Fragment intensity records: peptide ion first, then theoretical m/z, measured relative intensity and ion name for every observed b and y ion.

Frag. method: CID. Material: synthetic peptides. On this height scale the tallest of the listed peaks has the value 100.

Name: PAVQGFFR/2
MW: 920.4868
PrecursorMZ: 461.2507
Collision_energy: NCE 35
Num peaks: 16
169.10 59 b2
175.12 21 y1
268.17 31 b3
322.19 11 y2
327.67 3 y5++
377.21 11 y6++
396.22 36 b4
412.72 5 y7++
453.25 54 b5
469.26 13 y3
526.28 92 y4
600.31 7 b6
654.34 98 y5
747.38 8 b7
753.40 100 y6
824.44 28 y7

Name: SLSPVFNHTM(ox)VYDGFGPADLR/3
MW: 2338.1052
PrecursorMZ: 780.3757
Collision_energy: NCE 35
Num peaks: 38
286.16 2 y5++
288.16 16 b3
314.67 1 y6++
388.21 1 y7++
474.27 2 y4
484.28 2 b5
555.76 5 y10++
565.77 2 b10++
571.32 21 y5
605.30 3 y11++
615.30 4 b11++
628.34 38 y6
631.34 3 b6
678.82 12 y12++
696.83 8 b12++
729.34 3 y13++
745.39 9 b7
754.35 15 b13++
775.41 2 y7
797.87 2 y14++
832.43 18 y8
854.89 4 y15++
856.39 18 b15++
882.45 4 b8
884.90 15 b16++
928.43 12 y16++
933.43 2 b17++
947.46 16 y9
968.95 2 b18++
977.96 6 y17++
983.49 2 b9
1026.49 100 y18++
1070.00 80 y19++
1083.00 1 b20++
1110.52 7 y10
1130.53 2 b10
1209.59 1 y11
1229.60 2 b11

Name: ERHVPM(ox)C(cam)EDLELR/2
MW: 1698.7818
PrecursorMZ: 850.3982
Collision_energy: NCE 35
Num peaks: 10
286.15 8 b2
288.20 42 y2
522.28 8 b4
530.33 100 y4
645.36 17 y5
785.88 33 y12++
1170.47 50 b9
1178.52 25 y9
1412.59 33 b11
1414.65 8 y11

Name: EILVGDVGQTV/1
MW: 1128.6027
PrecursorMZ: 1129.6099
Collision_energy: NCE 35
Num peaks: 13
356.22 3 b3
455.29 7 b4
503.28 13 y5
512.31 5 b5
618.31 5 y6
627.33 31 b6
675.33 44 y7
726.40 84 b7
774.40 39 y8
783.42 22 b8
887.48 58 y9
911.48 68 b9
1012.53 100 b10

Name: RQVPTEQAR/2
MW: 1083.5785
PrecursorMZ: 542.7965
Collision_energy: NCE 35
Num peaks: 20
175.12 36 y1
241.15 4 b4++
246.16 8 y2
285.17 16 b2
351.18 11 y6++
356.19 64 b6++
374.21 100 y3
384.24 81 b3
400.72 3 y7++
464.75 4 y8++
481.29 3 b4
503.26 8 y4
582.34 18 b5
604.30 3 y5
701.36 42 y6
711.38 58 b6
800.43 15 y7
839.44 14 b7
910.47 27 b8
928.48 25 y8

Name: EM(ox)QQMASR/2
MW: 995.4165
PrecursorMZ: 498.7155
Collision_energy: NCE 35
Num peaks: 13
175.12 24 y1
262.15 76 y2
333.19 100 y3
360.68 17 y6++
405.14 3 b3
434.19 7 y7++
464.23 52 y4
533.20 3 b4
592.29 21 y5
664.24 7 b5
720.35 14 y6
735.28 7 b6
822.31 3 b7

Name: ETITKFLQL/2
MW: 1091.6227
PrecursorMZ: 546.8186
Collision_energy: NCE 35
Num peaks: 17
231.10 14 b2
260.16 75 y2
344.18 7 b3
373.24 25 y3
417.24 23 b7++
431.77 20 y7++
445.23 14 b4
481.27 100 b8++
482.30 5 y8++
520.31 77 y4
573.32 14 b5
648.41 66 y5
720.39 9 b6
749.46 86 y6
833.48 59 b7
862.54 43 y7
961.54 27 b8

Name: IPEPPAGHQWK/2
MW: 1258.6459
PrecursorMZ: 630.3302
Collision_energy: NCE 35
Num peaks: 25
211.14 4 b2
328.17 4 y5++
333.19 4 y2
340.19 20 b3
363.69 3 y6++
400.21 3 b8++
412.21 7 y7++
461.25 100 y3
464.24 2 b9++
525.26 4 y9++
534.29 2 b5
557.28 10 b10++
573.79 82 y10++
598.31 9 y4
605.33 7 b6
655.33 4 y5
662.35 2 b7
726.37 3 y6
799.41 4 b8
823.42 12 y7
920.47 72 y8
927.47 7 b9
1049.52 13 y9
1113.55 10 b10
1146.57 1 y10

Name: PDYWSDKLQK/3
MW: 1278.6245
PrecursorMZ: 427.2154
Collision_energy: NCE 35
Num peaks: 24
147.11 7 y1
194.63 2 y3++
213.09 13 b2
258.68 9 y4++
275.17 3 y2
316.19 2 y5++
359.71 8 y6++
376.15 10 b3
388.26 16 y3
446.70 1 b7++
452.75 15 y7++
503.24 7 b8++
516.35 9 y4
534.28 52 y8++
562.23 8 b4
567.27 12 b9++
591.79 100 y9++
631.38 8 y5
649.26 3 b5
718.41 10 y6
764.29 9 b6
892.38 2 b7
904.49 3 y7
1005.47 2 b8

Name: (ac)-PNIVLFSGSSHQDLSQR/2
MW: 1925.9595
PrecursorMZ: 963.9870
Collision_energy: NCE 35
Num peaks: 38
303.18 3 y2
367.20 77 b3
390.21 15 y3
466.27 100 b4
485.74 3 y8++
503.29 36 y4
529.25 1 y9++
557.77 3 y10++
579.35 61 b5
601.28 8 y11++
618.32 19 y5
655.33 2 b12++
674.82 12 y12++
726.42 25 b6
731.36 24 y13++
746.38 23 y6
769.39 3 b14++
780.89 15 y14++
812.90 1 b15++
813.45 8 b7
837.43 10 y15++
870.47 1 b8
876.93 3 b16++
883.44 32 y7
894.46 3 y16++
970.47 9 y8
1057.50 24 y9
1114.52 78 y10
1181.59 6 b11
1201.56 88 y11
1309.65 11 b12
1348.62 69 y12
1424.68 17 b13
1461.71 45 y13
1537.76 10 b14
1560.78 14 y14
1624.80 2 b15
1752.86 3 b16

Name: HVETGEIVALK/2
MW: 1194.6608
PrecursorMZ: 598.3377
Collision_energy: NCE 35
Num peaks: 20
237.13 34 b2
260.20 4 y2
331.23 8 y3
366.18 3 b3
383.69 3 b7++
430.30 4 y4
433.22 14 b8++
467.22 2 b4
468.74 6 b9++
543.39 6 y5
653.29 8 b6
672.43 2 y6
729.45 9 y7
766.37 17 b7
830.50 24 y8
865.44 12 b8
936.48 21 b9
959.54 100 y9
1049.56 14 b10
1058.61 32 y10

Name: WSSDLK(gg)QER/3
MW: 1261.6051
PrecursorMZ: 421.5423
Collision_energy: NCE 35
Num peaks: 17
175.12 12 y1
216.61 6 y3++
274.12 9 b2
304.16 24 y2
337.68 45 y4++
394.22 100 y5++
416.20 1 b6++
432.22 87 y3
451.74 8 y6++
476.18 11 b4
480.23 2 b7++
495.25 37 y7++
538.77 55 y8++
544.75 7 b8++
589.26 13 b5
674.36 4 y4
831.40 1 b6

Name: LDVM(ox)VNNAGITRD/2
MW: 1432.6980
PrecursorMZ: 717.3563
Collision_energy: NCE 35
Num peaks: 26
229.12 3 b2
290.15 12 y2
328.19 6 b3
373.69 1 y7++
391.19 70 y3
430.71 2 y8++
475.22 28 b4
504.28 14 y4
553.77 22 y10++
561.30 63 y5
574.29 36 b5
603.30 46 y11++
632.34 36 y6
650.84 98 b12++
660.81 9 y12++
688.33 23 b6
746.38 27 y7
802.38 12 b7
860.42 100 y8
873.41 19 b8
930.43 8 b9
959.49 63 y9
1043.52 34 b10
1106.53 31 y10
1144.57 8 b11
1205.59 3 y11

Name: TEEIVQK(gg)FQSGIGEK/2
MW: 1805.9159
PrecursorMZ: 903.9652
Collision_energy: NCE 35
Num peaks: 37
276.16 2 y2
333.18 27 y3
360.14 24 b3
433.22 3 y8++
446.26 8 y4
471.75 3 b7++
473.22 23 b4
503.28 23 y5
545.28 8 b8++
554.29 19 y9++
572.29 22 b5
590.31 54 y6
609.31 14 b9++
618.32 24 y10++
667.86 13 y11++
681.34 4 b11++
700.35 15 b6
718.37 36 y7
724.40 22 y12++
766.39 9 b13++
788.92 39 y13++
830.91 15 b14++
853.44 8 y14++
865.44 100 y8
942.49 25 b7
1089.56 20 b8
1107.58 68 y9
1217.62 31 b9
1235.64 78 y10
1304.65 14 b10
1334.71 52 y11
1361.67 4 b11
1447.79 6 y12
1474.75 28 b12
1531.78 3 b13
1576.83 2 y13
1660.82 8 b14